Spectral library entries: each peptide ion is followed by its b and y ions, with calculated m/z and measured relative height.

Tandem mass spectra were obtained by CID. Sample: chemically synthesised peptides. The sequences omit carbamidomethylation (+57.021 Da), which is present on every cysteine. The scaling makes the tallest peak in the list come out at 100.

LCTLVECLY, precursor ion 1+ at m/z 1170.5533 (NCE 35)
#1 mz=375.170 int=3 [b3]
#2 mz=455.196 int=3 [y3]
#3 mz=488.254 int=4 [b4]
#4 mz=584.238 int=7 [y4]
#5 mz=587.322 int=14 [b5]
#6 mz=683.307 int=9 [y5]
#7 mz=716.365 int=24 [b6]
#8 mz=796.391 int=3 [y6]
#9 mz=876.395 int=33 [b7]
#10 mz=897.439 int=9 [y7]
#11 mz=989.479 int=100 [b8]

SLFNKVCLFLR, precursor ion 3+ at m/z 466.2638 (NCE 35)
#1 mz=201.123 int=7 [b2]
#2 mz=354.697 int=1 [y5++]
#3 mz=435.271 int=2 [y3]
#4 mz=525.300 int=4 [y8++]
#5 mz=548.355 int=2 [y4]
#6 mz=590.330 int=1 [b5]
#7 mz=598.834 int=100 [y9++]

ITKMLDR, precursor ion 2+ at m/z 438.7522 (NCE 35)
#1 mz=175.119 int=19 [y1]
#2 mz=215.139 int=17 [b2]
#3 mz=290.146 int=6 [y2]
#4 mz=331.686 int=100 [y5++]
#5 mz=343.234 int=6 [b3]
#6 mz=351.696 int=1 [b6++]
#7 mz=382.210 int=80 [y6++]
#8 mz=403.230 int=28 [y3]
#9 mz=474.274 int=11 [b4]
#10 mz=534.270 int=83 [y4]
#11 mz=587.359 int=3 [b5]
#12 mz=662.365 int=71 [y5]
#13 mz=702.385 int=19 [b6]
#14 mz=763.413 int=18 [y6]

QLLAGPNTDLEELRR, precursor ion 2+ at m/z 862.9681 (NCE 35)
#1 mz=444.304 int=11 [y3]
#2 mz=573.347 int=11 [y4]
#3 mz=621.826 int=6 [y10++]
#4 mz=650.336 int=17 [y11++]
#5 mz=685.855 int=11 [y12++]
#6 mz=702.389 int=11 [y5]
#7 mz=742.397 int=17 [y13++]
#8 mz=775.912 int=6 [b14++]
#9 mz=798.939 int=17 [y14++]
#10 mz=815.473 int=100 [y6]
#11 mz=910.463 int=22 [b9]
#12 mz=930.500 int=6 [y7]
#13 mz=1550.817 int=6 [b14]

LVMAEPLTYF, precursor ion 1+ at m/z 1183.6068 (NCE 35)
#1 mz=430.197 int=2 [y3]
#2 mz=544.280 int=4 [b5]
#3 mz=640.334 int=62 [y5]
#4 mz=641.333 int=6 [b6]
#5 mz=754.417 int=11 [b7]
#6 mz=769.377 int=6 [y6]
#7 mz=840.414 int=3 [y7]
#8 mz=855.464 int=32 [b8]
#9 mz=971.454 int=9 [y8]
#10 mz=1018.528 int=100 [b9]

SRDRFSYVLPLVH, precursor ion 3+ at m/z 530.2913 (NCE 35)
#1 mz=156.077 int=8 [y1]
#2 mz=255.145 int=3 [y2]
#3 mz=359.167 int=3 [b3]
#4 mz=456.720 int=2 [b7++]
#5 mz=464.269 int=1 [y8++]
#6 mz=465.282 int=4 [y4]
#7 mz=506.254 int=4 [b8++]
#8 mz=515.268 int=6 [b4]
#9 mz=562.796 int=8 [b9++]
#10 mz=578.366 int=1 [y5]
#11 mz=611.322 int=7 [b10++]
#12 mz=615.853 int=2 [y10++]
#13 mz=667.864 int=79 [b11++]
#14 mz=673.367 int=2 [y11++]
#15 mz=717.399 int=100 [b12++]

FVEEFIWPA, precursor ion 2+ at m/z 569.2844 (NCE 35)
#1 mz=187.108 int=39 [y2]
#2 mz=247.144 int=4 [b2]
#3 mz=373.187 int=81 [y3]
#4 mz=376.187 int=3 [b3]
#5 mz=486.271 int=9 [y4]
#6 mz=505.229 int=13 [b4]
#7 mz=633.340 int=3 [y5]
#8 mz=652.298 int=19 [b5]
#9 mz=765.382 int=98 [b6]
#10 mz=891.425 int=4 [y7]
#11 mz=951.461 int=100 [b7]
#12 mz=990.493 int=3 [y8]
#13 mz=1048.514 int=1 [b8]

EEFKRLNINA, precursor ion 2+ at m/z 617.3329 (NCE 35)
#1 mz=204.098 int=6 [y2]
#2 mz=259.092 int=10 [b2]
#3 mz=317.182 int=5 [y3]
#4 mz=345.682 int=2 [b5++]
#5 mz=402.224 int=3 [b6++]
#6 mz=406.161 int=5 [b3]
#7 mz=414.756 int=4 [y7++]
#8 mz=431.225 int=5 [y4]
#9 mz=459.246 int=7 [b7++]
#10 mz=488.290 int=90 [y8++]
#11 mz=515.788 int=30 [b8++]
#12 mz=534.256 int=35 [b4]
#13 mz=544.309 int=29 [y5]
#14 mz=552.812 int=46 [y9++]
#15 mz=572.809 int=100 [b9++]
#16 mz=690.357 int=5 [b5]
#17 mz=700.410 int=27 [y6]
#18 mz=803.441 int=15 [b6]
#19 mz=828.505 int=15 [y7]
#20 mz=917.484 int=16 [b7]
#21 mz=975.573 int=15 [y8]
#22 mz=1030.568 int=19 [b8]

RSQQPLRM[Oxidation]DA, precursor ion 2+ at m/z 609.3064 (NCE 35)
#1 mz=433.751 int=11 [b7++]
#2 mz=500.258 int=11 [b4]
#3 mz=508.218 int=17 [y4]
#4 mz=564.783 int=100 [b9++]

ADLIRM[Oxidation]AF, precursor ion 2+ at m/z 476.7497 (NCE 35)
#1 mz=166.086 int=39 [y1]
#2 mz=187.071 int=11 [b2]
#3 mz=237.123 int=8 [y2]
#4 mz=300.155 int=34 [b3]
#5 mz=327.176 int=5 [y5++]
#6 mz=358.692 int=5 [b6++]
#7 mz=384.159 int=89 [y3]
#8 mz=394.210 int=58 [b7++]
#9 mz=413.239 int=32 [b4]
#10 mz=441.231 int=5 [y7++]
#11 mz=540.260 int=92 [y4]
#12 mz=569.341 int=8 [b5]
#13 mz=653.344 int=55 [y5]
#14 mz=716.376 int=13 [b6]
#15 mz=766.428 int=26 [y6]
#16 mz=787.413 int=100 [b7]